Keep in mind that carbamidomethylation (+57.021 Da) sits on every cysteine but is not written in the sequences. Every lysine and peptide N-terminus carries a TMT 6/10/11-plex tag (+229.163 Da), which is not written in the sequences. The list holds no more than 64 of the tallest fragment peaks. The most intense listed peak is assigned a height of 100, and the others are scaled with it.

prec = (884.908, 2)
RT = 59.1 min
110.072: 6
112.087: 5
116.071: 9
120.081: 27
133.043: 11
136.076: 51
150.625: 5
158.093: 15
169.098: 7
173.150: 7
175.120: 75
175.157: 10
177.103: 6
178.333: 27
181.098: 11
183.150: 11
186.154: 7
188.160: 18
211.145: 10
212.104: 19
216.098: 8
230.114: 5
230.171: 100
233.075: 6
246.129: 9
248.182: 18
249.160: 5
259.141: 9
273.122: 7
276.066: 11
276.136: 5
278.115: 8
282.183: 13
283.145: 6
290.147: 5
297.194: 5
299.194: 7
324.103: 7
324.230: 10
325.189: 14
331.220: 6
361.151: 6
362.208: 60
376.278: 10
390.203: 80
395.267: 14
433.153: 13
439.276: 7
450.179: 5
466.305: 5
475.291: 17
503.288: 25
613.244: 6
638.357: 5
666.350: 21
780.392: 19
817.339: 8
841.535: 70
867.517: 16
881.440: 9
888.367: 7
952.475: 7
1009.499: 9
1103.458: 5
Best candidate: CIYNTAGFYCDR
Est. probability: 99%
Mods: only the fixed ones
Formula: C74[13C]4H114N19[15N]O23S2
Theoretical neutral mass: 1767.7912 Da
Neutral mass: 1767.801 Da
Residues whose order the peaks leave open: none
Assignments: 175.120 is y1; 290.147 is y2; 450.179 is y3; 613.244 is y4; 817.339 is y6; 888.367 is y7; 1103.458 is y9; 390.203 is b1; 503.288 is b2; 666.350 is b3; 780.392 is b4; 881.440 is b5; 952.475 is b6; 1009.499 is b7; 158.093 is y1-NH3; 273.122 is y2-NH3; 433.153 is y3-NH3; 362.208 is a1; 475.291 is a2; 638.357 is a3; 212.104 is internal TAG-H2O; 216.098 is internal NT; 230.114 is internal TAG; 276.066 is internal CD; 276.136 is internal AGF; 278.115 is internal YN; 324.103 is internal YC; 112.087 is imm R-NH3; 120.081 is imm F; 133.043 is imm C(cam); 136.076 is imm Y; 230.171 is intact tag

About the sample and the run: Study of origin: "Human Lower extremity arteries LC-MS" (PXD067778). The sample comes from Homo sapiens. The study screens proteins in lower extremity arteries from patients with type 2 diabetes and from non-diabetic controls to find therapeutic targets for diabetic vascular complications. Three diabetic and three control artery samples, obtained at amputation, were labelled with a 6-plex TMT and measured together in repeated injections. Experimental condition: material: lower extremity artery. Proteins were cut into peptides with trypsin. Which instrument and fragmentation? TripleTOF 5600 and HCD.